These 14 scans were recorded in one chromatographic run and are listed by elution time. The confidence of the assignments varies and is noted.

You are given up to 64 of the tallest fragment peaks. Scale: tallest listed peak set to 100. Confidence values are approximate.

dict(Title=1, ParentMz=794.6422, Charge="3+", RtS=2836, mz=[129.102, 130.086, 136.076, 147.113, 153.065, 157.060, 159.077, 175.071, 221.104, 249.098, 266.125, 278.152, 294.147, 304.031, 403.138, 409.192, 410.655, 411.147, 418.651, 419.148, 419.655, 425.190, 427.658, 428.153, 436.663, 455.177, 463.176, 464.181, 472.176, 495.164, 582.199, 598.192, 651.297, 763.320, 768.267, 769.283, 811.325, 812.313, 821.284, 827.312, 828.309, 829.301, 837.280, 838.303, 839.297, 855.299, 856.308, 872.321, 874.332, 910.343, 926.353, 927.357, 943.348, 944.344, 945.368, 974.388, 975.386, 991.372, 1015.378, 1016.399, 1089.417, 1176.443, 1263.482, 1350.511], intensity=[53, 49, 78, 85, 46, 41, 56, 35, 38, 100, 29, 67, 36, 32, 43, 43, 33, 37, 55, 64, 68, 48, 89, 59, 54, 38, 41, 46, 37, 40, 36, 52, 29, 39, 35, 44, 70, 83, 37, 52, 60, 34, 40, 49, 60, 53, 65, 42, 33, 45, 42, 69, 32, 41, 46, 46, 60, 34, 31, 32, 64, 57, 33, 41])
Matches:
1. QHM(+15.99)DSSTSAASSSNYC(+57.02)N(+0.98)QMMK, 0.99
Share of listed intensity explained: 36%
Annotated peaks: y1-18 at 129.102; y1-17 at 130.086; imm Y at 136.076; y1 at 147.113; b2-17 at 249.098; b2 at 266.125; y2 at 278.152; y3 at 409.192; b8-18(2+) at 436.663; b9-18(2+) at 472.176; b5-17 at 598.192; y6 at 812.313; b8-18 at 872.321; b9-18 at 943.348; b9-17 at 944.344; y7 at 975.386; b10-17 at 1015.378; y8 at 1089.417; y9 at 1176.443; y10 at 1263.482; y11 at 1350.511

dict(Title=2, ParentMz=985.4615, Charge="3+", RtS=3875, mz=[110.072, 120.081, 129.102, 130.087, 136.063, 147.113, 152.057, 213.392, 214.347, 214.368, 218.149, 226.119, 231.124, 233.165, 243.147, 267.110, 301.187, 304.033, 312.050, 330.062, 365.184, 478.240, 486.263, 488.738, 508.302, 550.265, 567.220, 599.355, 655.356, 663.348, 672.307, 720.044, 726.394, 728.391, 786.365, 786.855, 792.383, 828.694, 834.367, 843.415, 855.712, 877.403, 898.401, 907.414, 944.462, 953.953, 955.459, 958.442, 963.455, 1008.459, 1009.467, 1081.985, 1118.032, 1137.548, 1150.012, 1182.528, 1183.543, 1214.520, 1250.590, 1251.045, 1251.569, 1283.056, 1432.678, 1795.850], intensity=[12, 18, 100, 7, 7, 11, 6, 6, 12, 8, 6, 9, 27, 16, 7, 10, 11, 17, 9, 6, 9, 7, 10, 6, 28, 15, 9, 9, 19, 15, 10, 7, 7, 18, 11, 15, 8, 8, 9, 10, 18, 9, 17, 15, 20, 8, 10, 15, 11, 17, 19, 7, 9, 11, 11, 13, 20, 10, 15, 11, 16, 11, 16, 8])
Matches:
1. FLKHEANDVEC(+57.02)IDMNKTDELGQM(+15.99)AK via the M+2 peak, 0.90
2. FLKHEANDVEC(+57.02)IDMN(+0.98)KTDELGQM(+15.99)AK via the M+1 peak, 0.10
Deamidation and a 13C precursor both add about 1 Da.
Share of listed intensity explained: 56%
Annotated peaks (top candidate): imm H at 110.072; imm F at 120.081; y1-18 at 129.102; y1-17 at 130.087; y1 at 147.113; y2 at 218.149; a2 at 233.165; b2-18 at 243.147; y3-64 at 301.187; y3 at 365.184; b8(2+) at 478.240; y5-64 at 486.263; b4-18 at 508.302; y5 at 550.265; b5 at 655.356; y6 at 663.348; b11(2+) at 672.307; b6 at 726.394; y7-64 at 728.391; b13(2+) at 786.365; y7 at 792.383; y8-64 at 843.415; y8 at 907.414; y9-64 at 944.462; b8 at 955.459; parent-64(3+) at 963.455; y9 at 1008.459; y9+i at 1009.467; y11 at 1250.590; y13-64 at 1432.678

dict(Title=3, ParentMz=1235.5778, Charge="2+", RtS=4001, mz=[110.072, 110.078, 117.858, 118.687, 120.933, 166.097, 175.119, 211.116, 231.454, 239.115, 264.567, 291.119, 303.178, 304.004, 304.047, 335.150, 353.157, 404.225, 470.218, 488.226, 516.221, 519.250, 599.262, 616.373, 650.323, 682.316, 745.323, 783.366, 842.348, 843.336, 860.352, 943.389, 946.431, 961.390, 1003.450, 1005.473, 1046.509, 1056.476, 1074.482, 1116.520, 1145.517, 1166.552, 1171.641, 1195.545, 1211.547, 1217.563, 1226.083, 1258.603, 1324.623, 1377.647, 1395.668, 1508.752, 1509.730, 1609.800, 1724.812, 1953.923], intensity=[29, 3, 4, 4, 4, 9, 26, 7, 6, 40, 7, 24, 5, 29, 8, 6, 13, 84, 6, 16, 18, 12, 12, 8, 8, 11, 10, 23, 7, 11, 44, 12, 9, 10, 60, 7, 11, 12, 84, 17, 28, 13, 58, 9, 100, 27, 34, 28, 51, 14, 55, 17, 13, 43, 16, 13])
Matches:
1. HTNYTQDTLALHAGYTYDTQR via the M+1 peak, 0.99
Share of listed intensity explained: 79%
Annotated peaks: imm H at 110.072; y1 at 175.119; a2 at 211.116; b2 at 239.115; y2 at 303.178; b3-18 at 335.150; b3 at 353.157; y3 at 404.225; a4 at 488.226; b4 at 516.221; y4 at 519.250; b5-18 at 599.262; y5 at 682.316; b6 at 745.323; y6 at 783.366; b7-18 at 842.348; b7-17 at 843.336; b7 at 860.352; b8-18 at 943.389; y7 at 946.431; b8 at 961.390; y8 at 1003.450; b9-18 at 1056.476; b9 at 1074.482; b10 at 1145.517; y20(2+) at 1166.552; y10 at 1211.547; parent-18(2+) at 1226.083; b11 at 1258.603; y11 at 1324.623; b12-18 at 1377.647; b12 at 1395.668; y13 at 1508.752; y14 at 1609.800; y15 at 1724.812; y17 at 1953.923

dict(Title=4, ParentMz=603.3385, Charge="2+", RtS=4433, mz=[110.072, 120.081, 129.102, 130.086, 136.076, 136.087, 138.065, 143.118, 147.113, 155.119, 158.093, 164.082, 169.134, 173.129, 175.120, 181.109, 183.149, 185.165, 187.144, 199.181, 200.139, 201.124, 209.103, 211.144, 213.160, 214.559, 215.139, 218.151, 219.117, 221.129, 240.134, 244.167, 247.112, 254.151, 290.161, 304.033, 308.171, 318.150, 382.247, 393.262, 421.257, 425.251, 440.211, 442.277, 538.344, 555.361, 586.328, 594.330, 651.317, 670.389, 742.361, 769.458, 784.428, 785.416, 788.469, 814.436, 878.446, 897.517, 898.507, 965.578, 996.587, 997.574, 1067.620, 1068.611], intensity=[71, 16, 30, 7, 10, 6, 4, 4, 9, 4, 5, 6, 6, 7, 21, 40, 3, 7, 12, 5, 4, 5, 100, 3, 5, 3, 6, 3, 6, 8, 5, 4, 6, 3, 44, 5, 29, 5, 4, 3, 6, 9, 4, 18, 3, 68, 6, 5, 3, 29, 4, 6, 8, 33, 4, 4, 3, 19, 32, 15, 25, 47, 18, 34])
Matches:
1. HAVIN(+0.98)DLPLGR, 0.98
Share of listed intensity explained: 67%
Annotated peaks: imm H at 110.072; y1-17 at 158.093; y1 at 175.120; a2 at 181.109; int LP-28 at 183.149; int VI-28 at 185.165; b2 at 209.103; int LP at 211.144; int VI at 213.160; b3-18 at 290.161; b3 at 308.171; a4 at 393.262; b4 at 421.257; y4-17 at 425.251; y4 at 442.277; y5-17 at 538.344; y5 at 555.361; parent-18(2+) at 594.330; b6 at 651.317; y6 at 670.389; y7 at 785.416; y8 at 898.507; y9 at 997.574; y10 at 1068.611

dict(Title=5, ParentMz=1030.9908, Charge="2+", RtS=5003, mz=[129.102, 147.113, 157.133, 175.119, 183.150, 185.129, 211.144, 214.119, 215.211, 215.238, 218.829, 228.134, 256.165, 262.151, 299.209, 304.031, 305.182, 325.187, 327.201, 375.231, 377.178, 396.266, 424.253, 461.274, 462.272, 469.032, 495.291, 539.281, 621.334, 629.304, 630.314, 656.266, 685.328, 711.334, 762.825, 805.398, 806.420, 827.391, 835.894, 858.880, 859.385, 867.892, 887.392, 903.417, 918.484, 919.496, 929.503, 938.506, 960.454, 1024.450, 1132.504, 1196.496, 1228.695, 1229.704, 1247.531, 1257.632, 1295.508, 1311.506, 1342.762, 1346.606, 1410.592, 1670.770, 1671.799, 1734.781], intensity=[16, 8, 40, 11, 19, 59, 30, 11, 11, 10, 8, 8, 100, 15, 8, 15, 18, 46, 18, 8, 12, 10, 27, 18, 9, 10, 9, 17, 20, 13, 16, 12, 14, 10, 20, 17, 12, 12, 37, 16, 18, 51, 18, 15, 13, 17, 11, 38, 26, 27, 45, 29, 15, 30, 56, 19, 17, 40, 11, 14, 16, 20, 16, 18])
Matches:
1. ALAAPLNVN(+0.98)GDHSDM(+15.99)YLSR, 0.99
Share of listed intensity explained: 68%
Annotated peaks: a2 at 157.133; y1 at 175.119; int PL-28 at 183.150; b2 at 185.129; int PL at 211.144; int NV at 214.119; int LN at 228.134; b3 at 256.165; y2 at 262.151; a4 at 299.209; int PLN at 325.187; b4 at 327.201; y3 at 375.231; b5 at 424.253; int PLNVN(+0.98) at 539.281; y5-64 at 621.334; y11(2+) at 656.266; y5 at 685.328; y13(2+) at 762.825; y15-64(2+) at 835.894; y15-18(2+) at 858.880; y15-17(2+) at 859.385; y15(2+) at 867.892; y7 at 887.392; y16(2+) at 903.417; y8-64 at 960.454; y8 at 1024.450; y10-64 at 1132.504; y10 at 1196.496; y11-64 at 1247.531; y11 at 1311.506; y12 at 1410.592; y15-64 at 1670.770; y15 at 1734.781

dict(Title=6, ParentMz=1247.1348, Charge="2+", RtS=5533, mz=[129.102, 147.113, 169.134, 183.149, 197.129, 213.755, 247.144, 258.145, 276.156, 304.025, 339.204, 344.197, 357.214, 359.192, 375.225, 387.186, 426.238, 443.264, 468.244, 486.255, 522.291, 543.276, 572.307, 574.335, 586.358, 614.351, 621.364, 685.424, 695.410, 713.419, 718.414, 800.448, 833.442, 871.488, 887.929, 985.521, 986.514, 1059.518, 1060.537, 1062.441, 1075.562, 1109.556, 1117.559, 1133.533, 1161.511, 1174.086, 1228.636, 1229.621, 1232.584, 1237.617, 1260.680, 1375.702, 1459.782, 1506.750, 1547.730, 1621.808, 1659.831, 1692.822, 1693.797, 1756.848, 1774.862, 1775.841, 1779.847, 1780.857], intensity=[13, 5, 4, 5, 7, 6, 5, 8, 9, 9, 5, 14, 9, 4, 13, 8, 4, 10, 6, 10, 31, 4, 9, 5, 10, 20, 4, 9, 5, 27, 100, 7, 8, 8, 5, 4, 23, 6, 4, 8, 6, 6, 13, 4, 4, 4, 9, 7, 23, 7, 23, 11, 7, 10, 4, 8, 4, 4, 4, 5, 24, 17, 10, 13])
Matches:
1. KVESGLVSADMN(+0.98)GKELDPVFVEK via the M+1 peak, 0.90
Share of listed intensity explained: 82%
Annotated peaks: y1-18 at 129.102; y1 at 147.113; int PV-28 at 169.134; int PV at 197.129; int VF at 247.144; y2-18 at 258.145; y2 at 276.156; b3-18 at 339.204; int PVF at 344.197; b3 at 357.214; y3 at 375.225; int ESGL at 387.186; b4-18 at 426.238; int PVFV at 443.264; int KELD at 486.255; y4 at 522.291; int PVFVE at 572.307; a6 at 586.358; b6 at 614.351; y5 at 621.364; a7 at 685.424; b7-18 at 695.410; b7 at 713.419; y6 at 718.414; b8 at 800.448; y7 at 833.442; b9 at 871.488; b17(2+) at 887.929; b10 at 986.514; b20(2+) at 1059.518; y9 at 1075.562; b11 at 1117.559; y22-17(2+) at 1174.086; b12 at 1232.584; parent-18(2+) at 1237.617; y11 at 1260.680; y12 at 1375.702; y13 at 1506.750; b16 at 1659.831; y15 at 1692.822; b17-18 at 1756.848; b17 at 1774.862; y16 at 1779.847; y16+i at 1780.857

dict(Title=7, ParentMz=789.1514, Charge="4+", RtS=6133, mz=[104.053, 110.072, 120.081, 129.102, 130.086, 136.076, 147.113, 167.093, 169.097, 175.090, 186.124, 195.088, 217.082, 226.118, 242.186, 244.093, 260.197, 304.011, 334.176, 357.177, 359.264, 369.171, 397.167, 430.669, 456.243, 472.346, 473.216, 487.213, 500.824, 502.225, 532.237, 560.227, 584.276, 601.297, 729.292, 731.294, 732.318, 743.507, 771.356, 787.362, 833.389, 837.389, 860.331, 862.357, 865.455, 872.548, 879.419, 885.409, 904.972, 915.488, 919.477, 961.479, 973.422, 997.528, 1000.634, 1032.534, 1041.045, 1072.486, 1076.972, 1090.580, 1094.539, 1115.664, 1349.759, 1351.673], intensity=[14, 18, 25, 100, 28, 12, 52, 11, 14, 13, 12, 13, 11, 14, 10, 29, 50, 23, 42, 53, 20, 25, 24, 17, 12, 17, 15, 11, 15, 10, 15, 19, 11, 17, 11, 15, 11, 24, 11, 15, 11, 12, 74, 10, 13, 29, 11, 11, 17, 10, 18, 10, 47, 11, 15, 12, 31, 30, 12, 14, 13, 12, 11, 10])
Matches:
1. MAGHYGNELVSGKNDVMSFDKESAILVLK via the M+1 peak, 0.99
Share of listed intensity explained: 77%
Annotated peaks: imm M at 104.053; imm H at 110.072; imm F at 120.081; y1-18 at 129.102; y1-17 at 130.086; imm Y at 136.076; y1 at 147.113; int GH-28 at 167.093; a2 at 175.090; int GK at 186.124; int GH at 195.088; int ES at 217.082; y2-18 at 242.186; int NE at 244.093; y2 at 260.197; int NEL at 357.177; y3 at 359.264; a4 at 369.171; b4 at 397.167; b8(2+) at 430.669; int NELV at 456.243; y4 at 472.346; b9(2+) at 487.213; y9(2+) at 500.824; b5 at 560.227; b7 at 731.294; y7 at 743.507; b15(2+) at 787.362; b8 at 860.331; y8 at 872.548; y16(2+) at 904.972; y25(3+) at 919.477; b9 at 973.422; y18(2+) at 997.528; y9 at 1000.634; y19-17(2+) at 1032.534; y19(2+) at 1041.045; b10 at 1072.486; b20(2+) at 1076.972; y20(2+) at 1090.580; y10 at 1115.664; y12 at 1349.759

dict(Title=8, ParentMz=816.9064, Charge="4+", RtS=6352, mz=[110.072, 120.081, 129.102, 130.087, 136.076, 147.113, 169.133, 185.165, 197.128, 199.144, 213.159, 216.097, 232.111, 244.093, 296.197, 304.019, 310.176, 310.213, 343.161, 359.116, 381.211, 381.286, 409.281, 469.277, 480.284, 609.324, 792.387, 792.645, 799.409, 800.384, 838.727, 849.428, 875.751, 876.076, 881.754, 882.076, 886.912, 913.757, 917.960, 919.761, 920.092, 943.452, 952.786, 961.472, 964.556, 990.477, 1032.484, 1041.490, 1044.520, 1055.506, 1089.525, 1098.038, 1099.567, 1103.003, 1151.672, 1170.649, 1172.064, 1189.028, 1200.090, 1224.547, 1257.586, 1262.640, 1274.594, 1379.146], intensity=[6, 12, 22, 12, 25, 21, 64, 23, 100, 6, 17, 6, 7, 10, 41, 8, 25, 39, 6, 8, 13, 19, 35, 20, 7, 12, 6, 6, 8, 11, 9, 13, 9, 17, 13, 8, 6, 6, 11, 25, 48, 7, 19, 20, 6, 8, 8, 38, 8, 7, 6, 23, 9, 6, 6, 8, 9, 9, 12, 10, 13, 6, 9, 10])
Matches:
1. VPVIVN(+0.98)QDGFIC(+57.02)SHTAQSVRPFSDEVAYK, 0.90
Share of listed intensity explained: 78%
Annotated peaks: imm H at 110.072; imm F at 120.081; y1-18 at 129.102; y1-17 at 130.087; imm Y at 136.076; y1 at 147.113; a2 at 169.133; int VI-28 at 185.165; b2 at 197.128; int VI at 213.159; int QS at 216.097; int N(+0.98)Q at 244.093; b3 at 296.197; y2 at 310.176; int PVI at 310.213; int VN(+0.98)Q at 343.161; y3 at 381.211; a4 at 381.286; b4 at 409.281; y4 at 480.284; y5 at 609.324; y21(3+) at 800.384; y22(3+) at 838.727; y15(2+) at 849.428; y16(2+) at 917.960; y24(3+) at 919.761; y24(3+)+i at 920.092; y25(3+) at 952.786; y17(2+) at 961.472; y26(3+) at 990.477; y18-18(2+) at 1032.484; y18(2+) at 1041.490; y9 at 1055.506; y19-17(2+) at 1089.525; y19(2+) at 1098.038; y21(2+) at 1200.090; y22(2+) at 1257.586; y24(2+) at 1379.146

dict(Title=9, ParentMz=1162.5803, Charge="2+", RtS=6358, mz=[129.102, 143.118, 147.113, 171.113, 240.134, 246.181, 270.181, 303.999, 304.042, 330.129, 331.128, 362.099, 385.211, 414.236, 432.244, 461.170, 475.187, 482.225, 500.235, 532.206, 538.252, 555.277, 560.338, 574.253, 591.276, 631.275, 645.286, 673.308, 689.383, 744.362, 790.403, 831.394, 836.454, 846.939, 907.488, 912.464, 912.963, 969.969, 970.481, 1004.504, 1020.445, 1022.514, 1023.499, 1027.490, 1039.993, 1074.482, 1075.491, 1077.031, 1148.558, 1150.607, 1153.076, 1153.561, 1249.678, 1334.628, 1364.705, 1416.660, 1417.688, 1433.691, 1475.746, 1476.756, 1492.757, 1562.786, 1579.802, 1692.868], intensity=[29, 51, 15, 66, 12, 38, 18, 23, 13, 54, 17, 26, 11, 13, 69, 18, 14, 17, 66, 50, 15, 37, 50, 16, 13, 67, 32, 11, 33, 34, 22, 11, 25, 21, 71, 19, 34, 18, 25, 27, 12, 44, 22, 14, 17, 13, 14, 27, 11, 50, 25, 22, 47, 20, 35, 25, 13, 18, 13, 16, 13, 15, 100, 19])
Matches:
1. AVVDDMISQDVKDAFEKGEVK via the M+1 peak, 0.99
Share of listed intensity explained: 79%
Annotated peaks: y1-18 at 129.102; a2 at 143.118; y1 at 147.113; b2 at 171.113; y2 at 246.181; b3 at 270.181; int VDD at 330.129; int DDM at 362.099; b4 at 385.211; y4-18 at 414.236; y4 at 432.244; int VDDM at 461.170; int DDMI at 475.187; b5-18 at 482.225; b5 at 500.235; y5 at 560.338; b6 at 631.275; y6 at 689.383; b7 at 744.362; y14(2+) at 790.403; b8 at 831.394; y7 at 836.454; y15(2+) at 846.939; y8 at 907.488; y16(2+) at 912.464; y16(2+)+i at 912.963; y17(2+) at 969.969; y9-18 at 1004.504; y9 at 1022.514; y18(2+) at 1027.490; b10 at 1074.482; b10+i at 1075.491; y19(2+) at 1077.031; y10 at 1150.607; parent-18(2+) at 1153.076; parent-17(2+) at 1153.561; y11 at 1249.678; y12 at 1364.705; b13 at 1416.660; y13-17 at 1475.746; y13-17+i at 1476.756; y13 at 1492.757; y14-17 at 1562.786; y14 at 1579.802; y15 at 1692.868

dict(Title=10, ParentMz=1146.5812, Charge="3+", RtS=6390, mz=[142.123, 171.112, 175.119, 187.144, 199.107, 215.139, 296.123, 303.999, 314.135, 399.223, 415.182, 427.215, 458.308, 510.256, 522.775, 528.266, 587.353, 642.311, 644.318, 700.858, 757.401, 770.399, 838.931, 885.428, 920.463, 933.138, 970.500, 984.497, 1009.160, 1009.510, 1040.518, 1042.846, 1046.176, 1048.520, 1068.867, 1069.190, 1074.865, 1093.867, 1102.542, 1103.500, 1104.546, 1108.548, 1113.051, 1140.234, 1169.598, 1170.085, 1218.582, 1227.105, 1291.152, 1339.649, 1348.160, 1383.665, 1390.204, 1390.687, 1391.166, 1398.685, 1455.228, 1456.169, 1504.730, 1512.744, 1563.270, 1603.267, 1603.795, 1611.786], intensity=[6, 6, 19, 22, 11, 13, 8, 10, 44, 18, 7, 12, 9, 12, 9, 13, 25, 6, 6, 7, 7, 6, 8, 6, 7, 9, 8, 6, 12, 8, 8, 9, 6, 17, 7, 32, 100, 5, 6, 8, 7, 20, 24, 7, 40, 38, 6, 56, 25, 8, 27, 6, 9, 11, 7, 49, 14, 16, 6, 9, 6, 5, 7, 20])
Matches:
1. ITPTDITNKDIEQQYYIINEGERDEAIVR via the M+1 peak, 0.99
Share of listed intensity explained: 75%
Annotated peaks: int TP-28 at 171.112; y1 at 175.119; a2 at 187.144; int TP at 199.107; b2 at 215.139; int PTD-18 at 296.123; int PTD at 314.135; int TPTD at 415.182; int PTDI at 427.215; y4 at 458.308; b5-18 at 510.256; y9(2+) at 522.775; b5 at 528.266; y5 at 587.353; int PTDITN at 642.311; y11(2+) at 644.318; y12(2+) at 700.858; y13(2+) at 757.401; y14(2+) at 838.931; y15(2+) at 920.463; y8-17 at 970.500; y16(2+) at 984.497; y17(2+) at 1048.520; y27(3+) at 1074.865; y18-17(2+) at 1104.546; y28(3+) at 1108.548; y18(2+) at 1113.051; parent-18(3+) at 1140.234; y19(2+) at 1169.598; y20-17(2+) at 1218.582; y20(2+) at 1227.105; y21(2+) at 1291.152; y22-17(2+) at 1339.649; y22(2+) at 1348.160; y12-17 at 1383.665; y23-17(2+) at 1390.204; y23(2+) at 1398.685; y24(2+) at 1455.228; y25(2+) at 1512.744; y26(2+) at 1563.270; y27-17(2+) at 1603.267; y27(2+) at 1611.786

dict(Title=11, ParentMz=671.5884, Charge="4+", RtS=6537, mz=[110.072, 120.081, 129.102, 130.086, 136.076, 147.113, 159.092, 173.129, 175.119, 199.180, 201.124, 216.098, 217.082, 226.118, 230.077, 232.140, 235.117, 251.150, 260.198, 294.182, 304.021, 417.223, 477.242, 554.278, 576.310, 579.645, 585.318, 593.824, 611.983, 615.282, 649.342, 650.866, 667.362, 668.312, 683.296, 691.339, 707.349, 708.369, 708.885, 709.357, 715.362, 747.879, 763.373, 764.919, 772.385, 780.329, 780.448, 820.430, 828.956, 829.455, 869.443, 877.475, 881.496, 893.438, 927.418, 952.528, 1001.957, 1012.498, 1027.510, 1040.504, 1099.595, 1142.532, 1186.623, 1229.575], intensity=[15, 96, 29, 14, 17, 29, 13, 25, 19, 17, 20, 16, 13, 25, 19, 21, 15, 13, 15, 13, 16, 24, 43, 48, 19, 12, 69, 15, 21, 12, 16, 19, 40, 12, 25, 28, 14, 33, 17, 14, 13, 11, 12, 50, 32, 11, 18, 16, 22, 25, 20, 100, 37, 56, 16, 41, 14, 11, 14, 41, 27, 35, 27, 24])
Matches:
1. IPHLESTDFVNN(+0.98)QSFATLLHNQR via the M+1 peak, 0.70
2. IPHLESTDFVNNQ(+0.98)SFATLLHNQR via the M+1 peak, 0.15
Annotated peaks (top candidate): imm H at 110.072; imm F at 120.081; y1 at 175.119; int QS at 216.098; int ES at 217.082; int NN(+0.98) at 230.077; int PH at 235.117; int HL at 251.150; y3 at 417.223; y12(3+) at 477.242; y4 at 554.278; y10(2+) at 593.824; y11-17(2+) at 649.342; y5 at 667.362; y12(2+) at 715.362; y13-18(2+) at 763.373; y13(2+) at 772.385; y6 at 780.448; y7 at 881.496; b8 at 893.438; y8 at 952.528; b9 at 1040.504; y9 at 1099.595; y10 at 1186.623

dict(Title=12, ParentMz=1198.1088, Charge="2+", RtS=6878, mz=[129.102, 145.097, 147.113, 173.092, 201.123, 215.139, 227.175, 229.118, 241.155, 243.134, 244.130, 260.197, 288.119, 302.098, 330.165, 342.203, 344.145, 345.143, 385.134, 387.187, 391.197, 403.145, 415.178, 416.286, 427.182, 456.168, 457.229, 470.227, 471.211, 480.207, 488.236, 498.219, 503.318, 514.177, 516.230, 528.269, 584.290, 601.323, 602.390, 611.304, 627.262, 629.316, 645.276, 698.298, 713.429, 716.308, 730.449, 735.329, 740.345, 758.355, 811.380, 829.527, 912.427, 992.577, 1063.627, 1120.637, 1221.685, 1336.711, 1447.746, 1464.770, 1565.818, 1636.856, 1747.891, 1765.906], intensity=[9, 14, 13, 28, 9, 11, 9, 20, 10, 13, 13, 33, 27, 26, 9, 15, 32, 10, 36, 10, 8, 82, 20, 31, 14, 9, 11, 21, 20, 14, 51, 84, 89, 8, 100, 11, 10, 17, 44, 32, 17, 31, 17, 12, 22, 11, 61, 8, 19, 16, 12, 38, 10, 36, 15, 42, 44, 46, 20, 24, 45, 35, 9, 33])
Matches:
1. TADDLIEATQDTGAYVQVSGVLK via the M+1 peak, 0.99
Share of listed intensity explained: 82%
Annotated peaks: y1-18 at 129.102; a2 at 145.097; y1 at 147.113; b2 at 173.092; int DL-28 at 201.123; int IE-28 at 215.139; int LI at 227.175; int DL at 229.118; int IE at 243.134; int VSG at 244.130; y2 at 260.197; b3 at 288.119; int ADD at 302.098; int DLI at 342.203; int DDL at 344.145; int TQD at 345.143; b4-18 at 385.134; int YVQ at 391.197; b4 at 403.145; y4 at 416.286; int DDLI at 457.229; a5 at 488.236; b5-18 at 498.219; y5 at 503.318; b5 at 516.230; a6 at 601.323; y6 at 602.390; b6-18 at 611.304; b6 at 629.316; y7 at 730.449; b7-18 at 740.345; b7 at 758.355; b8-18 at 811.380; b9-18 at 912.427; y9 at 992.577; y11 at 1120.637; y12 at 1221.685; y13 at 1336.711; y14-17 at 1447.746; y14 at 1464.770; y15 at 1565.818; y16 at 1636.856; y17-18 at 1747.891; y17 at 1765.906

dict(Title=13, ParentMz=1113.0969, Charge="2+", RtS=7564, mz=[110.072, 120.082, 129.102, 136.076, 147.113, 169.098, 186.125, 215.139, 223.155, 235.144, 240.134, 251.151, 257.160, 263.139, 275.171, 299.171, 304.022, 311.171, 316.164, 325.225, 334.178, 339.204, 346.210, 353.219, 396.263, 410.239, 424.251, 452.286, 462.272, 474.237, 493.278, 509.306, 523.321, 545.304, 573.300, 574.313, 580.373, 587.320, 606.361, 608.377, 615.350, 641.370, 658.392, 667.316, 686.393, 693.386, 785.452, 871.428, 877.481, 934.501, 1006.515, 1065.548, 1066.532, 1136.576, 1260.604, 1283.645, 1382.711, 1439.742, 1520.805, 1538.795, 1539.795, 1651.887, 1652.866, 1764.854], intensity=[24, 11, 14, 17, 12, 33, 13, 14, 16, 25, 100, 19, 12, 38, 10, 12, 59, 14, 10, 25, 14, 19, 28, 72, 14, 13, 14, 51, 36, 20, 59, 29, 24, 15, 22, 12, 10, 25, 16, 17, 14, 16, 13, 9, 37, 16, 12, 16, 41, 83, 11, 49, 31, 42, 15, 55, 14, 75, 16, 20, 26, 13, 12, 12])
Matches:
1. VYAPAALVGVFAMGPSSIFAQK via the M+1 peak, 0.99
Share of listed intensity explained: 67%
Annotated peaks: imm F at 120.082; y1-18 at 129.102; imm Y at 136.076; y1 at 147.113; int AP at 169.098; a2 at 235.144; int APA at 240.134; y2-18 at 257.160; b2 at 263.139; y2 at 275.171; int APAA at 311.171; b3-18 at 316.164; b3 at 334.178; y3 at 346.210; int PAAL at 353.219; int PAALV at 452.286; y4 at 493.278; int PAALVG at 509.306; b6 at 573.300; y5 at 606.361; a7 at 658.392; b7 at 686.393; y6 at 693.386; b8 at 785.452; y8 at 877.481; y9 at 934.501; y10 at 1065.548; y11 at 1136.576; y12 at 1283.645; y13 at 1382.711; y14 at 1439.742; y15-18 at 1520.805; y15 at 1538.795; y15+i at 1539.795; y16 at 1651.887

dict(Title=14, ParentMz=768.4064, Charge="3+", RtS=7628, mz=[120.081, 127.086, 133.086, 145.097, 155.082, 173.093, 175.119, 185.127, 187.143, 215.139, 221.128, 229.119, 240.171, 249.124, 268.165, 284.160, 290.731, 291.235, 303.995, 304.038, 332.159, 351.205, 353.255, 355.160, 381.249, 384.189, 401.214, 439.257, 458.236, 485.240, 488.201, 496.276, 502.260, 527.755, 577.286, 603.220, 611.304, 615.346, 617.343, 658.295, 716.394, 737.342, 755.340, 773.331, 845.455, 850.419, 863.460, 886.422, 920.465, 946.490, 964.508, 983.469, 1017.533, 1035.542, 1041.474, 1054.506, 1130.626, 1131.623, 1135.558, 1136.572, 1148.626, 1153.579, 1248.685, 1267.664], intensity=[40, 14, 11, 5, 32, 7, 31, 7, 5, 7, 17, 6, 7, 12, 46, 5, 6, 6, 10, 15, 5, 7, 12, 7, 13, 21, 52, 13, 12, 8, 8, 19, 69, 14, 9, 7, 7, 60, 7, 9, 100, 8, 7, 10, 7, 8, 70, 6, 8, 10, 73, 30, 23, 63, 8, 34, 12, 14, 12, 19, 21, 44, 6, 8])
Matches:
1. GPLLDN(+0.98)GSIDAVIATFTITPER via the M+2 peak, 0.90
Share of listed intensity explained: 83%
Annotated peaks: imm F at 120.081; a2 at 127.086; int AT-28 at 145.097; b2 at 155.082; int AT at 173.093; y1 at 175.119; int IA at 185.127; int TI-28 at 187.143; int TI at 215.139; int TF-28 at 221.128; int LD at 229.119; a3 at 240.171; int TF at 249.124; b3 at 268.165; a4 at 353.255; b4 at 381.249; y3-17 at 384.189; y3 at 401.214; int PLLD at 439.257; y4-17 at 485.240; b5 at 496.276; y4 at 502.260; b6 at 611.304; y5 at 615.346; y6 at 716.394; b8-18 at 737.342; y7-18 at 845.455; y7 at 863.460; y8-18 at 946.490; y8 at 964.508; b10 at 983.469; y19(2+) at 1017.533; y9 at 1035.542; b11 at 1054.506; y10-18 at 1130.626; y10-18+i at 1131.623; b12-18 at 1135.558; y10 at 1148.626; b12 at 1153.579

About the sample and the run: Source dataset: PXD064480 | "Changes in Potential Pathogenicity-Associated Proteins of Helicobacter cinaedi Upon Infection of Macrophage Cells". Sample species: Helicobacter cinaedi CCUG 18818 = ATCC BAA-847. Proteome of Helicobacter cinaedi strain BAA-847 was profiled under standard culture conditions and after 24 h infection of M1-type macrophages derived from donor blood, to find proteins linked to pathogenicity and foam cell formation. Sample conditions: strain: ATCC BAA-847. Cleavage enzyme: trypsin. Measurements were performed with Q Exactive HF as the instrument.